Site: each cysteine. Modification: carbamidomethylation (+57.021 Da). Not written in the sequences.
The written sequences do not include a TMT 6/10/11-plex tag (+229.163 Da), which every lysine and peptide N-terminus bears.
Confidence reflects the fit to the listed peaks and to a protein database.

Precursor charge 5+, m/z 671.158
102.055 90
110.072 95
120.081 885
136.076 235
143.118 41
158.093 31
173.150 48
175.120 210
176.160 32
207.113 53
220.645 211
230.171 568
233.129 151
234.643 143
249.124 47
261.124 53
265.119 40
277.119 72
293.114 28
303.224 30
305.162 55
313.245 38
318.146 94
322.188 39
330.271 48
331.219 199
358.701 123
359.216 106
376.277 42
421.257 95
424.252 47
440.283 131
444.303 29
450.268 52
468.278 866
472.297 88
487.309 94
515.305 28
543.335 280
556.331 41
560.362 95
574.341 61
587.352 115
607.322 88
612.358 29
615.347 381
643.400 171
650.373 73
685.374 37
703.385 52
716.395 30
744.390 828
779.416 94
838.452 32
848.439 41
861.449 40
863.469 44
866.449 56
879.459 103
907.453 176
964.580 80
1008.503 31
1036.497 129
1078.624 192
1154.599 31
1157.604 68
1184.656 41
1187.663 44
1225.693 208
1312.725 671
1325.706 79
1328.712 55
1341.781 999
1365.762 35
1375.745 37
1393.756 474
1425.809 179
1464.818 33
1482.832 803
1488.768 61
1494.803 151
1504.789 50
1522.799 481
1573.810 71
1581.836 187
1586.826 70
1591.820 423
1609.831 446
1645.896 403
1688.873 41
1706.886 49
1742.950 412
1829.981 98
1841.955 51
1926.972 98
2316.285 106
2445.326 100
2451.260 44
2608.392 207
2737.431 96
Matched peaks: [(175.120, "y1"), (322.188, "y2"), (421.257, "y3"), (607.322, "y5"), (964.580, "y6"), (1078.624, "y7"), (1225.693, "y8"), (1312.725, "y9"), (1425.809, "y10"), (1482.832, "y11"), (1645.896, "y12"), (1742.950, "y13"), (1829.981, "y14"), (2316.285, "y16"), (2445.326, "y17"), (2608.392, "y18"), (2737.431, "y19"), (331.219, "b1"), (468.278, "b2"), (234.643, "b2^2+"), (615.347, "b3"), (744.390, "b4"), (907.453, "b5"), (1036.497, "b6"), (1393.756, "b7"), (1522.799, "b8"), (1609.831, "b9"), (1706.886, "b10"), (1926.972, "b12"), (158.093, "y1-NH3"), (305.162, "y2-NH3"), (1464.818, "y11-H2O"), (863.469, "y13-NH3^2+"), (450.268, "b2-H2O"), (1375.745, "b7-H2O"), (1504.789, "b8-H2O"), (1591.820, "b9-H2O"), (1688.873, "b10-H2O"), (303.224, "a1"), (440.283, "a2"), (587.352, "a3"), (716.395, "a4"), (879.459, "a5"), (1008.503, "a6"), (1365.762, "a7"), (1494.803, "a8"), (1581.836, "a9"), (233.129, "int PY-CO"), (249.124, "int FE-CO"), (261.124, "int PY"), (265.119, "int EY-CO"), (277.119, "int FE"), (293.114, "int EY"), (318.146, "int PYG"), (487.309, "int EK"), (556.331, "int KES-H2O"), (574.341, "int KES"), (643.400, "int KGEV"), (650.373, "int YEK"), (703.385, "int EKES"), (779.416, "int EYEK"), (102.055, "imm(E)"), (110.072, "imm(H)"), (120.081, "imm(F)"), (136.076, "imm(Y)"), (230.171, "cleaved tag")]
Candidate: THFEYEKESPYGLSFNKGEVFR [99%]
Formula: C147[13C]12H234N33[15N]3O43
Share of listed intensity explained: 80%
Bonds covered: 20 of 21
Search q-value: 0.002
Organism: Homo sapiens
Precursor neutral mass: 3350.754 Da
Residues the ladder does not order: G18-E19

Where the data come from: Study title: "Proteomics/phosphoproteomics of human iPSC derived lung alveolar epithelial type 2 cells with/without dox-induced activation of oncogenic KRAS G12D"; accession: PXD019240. The sample was sourced from Homo sapiens. Experimental condition: strain: iPSC line with NKX2-1 GFP and SFTPC tdTomato reporters; material: iPSC-derived alveolar epithelial type 2 cells; genotype: doxycycline-inducible KRAS G12D in AAVS1; extract: whole proteome; tmt mix: doxycycline vs vehicle. The enzyme used for digestion was trypsin. Mass spectrometer used: Q Exactive HF-X. Fragments with a clear isotope pattern were recalculated as singly charged ions.